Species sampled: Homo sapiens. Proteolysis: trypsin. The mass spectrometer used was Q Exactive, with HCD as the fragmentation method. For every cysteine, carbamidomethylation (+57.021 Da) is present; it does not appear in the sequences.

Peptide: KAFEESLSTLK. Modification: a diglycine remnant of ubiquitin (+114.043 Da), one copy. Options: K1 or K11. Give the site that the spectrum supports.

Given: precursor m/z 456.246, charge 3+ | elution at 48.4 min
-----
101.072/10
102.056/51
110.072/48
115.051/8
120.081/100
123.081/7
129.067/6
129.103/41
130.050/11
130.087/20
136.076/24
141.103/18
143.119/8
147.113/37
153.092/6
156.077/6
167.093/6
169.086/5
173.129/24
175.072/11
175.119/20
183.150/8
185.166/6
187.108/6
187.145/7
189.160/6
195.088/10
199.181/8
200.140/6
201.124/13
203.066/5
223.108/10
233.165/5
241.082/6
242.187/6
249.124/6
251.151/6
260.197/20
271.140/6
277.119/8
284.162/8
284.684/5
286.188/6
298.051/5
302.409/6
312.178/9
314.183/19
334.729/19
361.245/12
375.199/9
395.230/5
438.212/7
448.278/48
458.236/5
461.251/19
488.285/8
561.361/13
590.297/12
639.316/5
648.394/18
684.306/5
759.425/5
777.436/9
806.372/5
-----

Localized to K1: K(gg)AFEESLSTLK. Ion(s) y1 at 147.113, y2 at 260.197 and y4 at 448.278: match for K1, no match for K11.

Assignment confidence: confident, 99%
Explained peaks: 147.11 y1, 260.20 y2, 361.25 y3, 448.28 y4, 561.36 y5, 648.39 y6, 777.44 y7, 314.18 b2, 461.25 b3, 590.30 b4, 806.37 b6, 129.10 y1-H2O, 130.09 y1-NH3, 242.19 y2-H2O, 759.43 y7-H2O, 286.19 a2, 102.06 imm(E), 120.08 imm(F)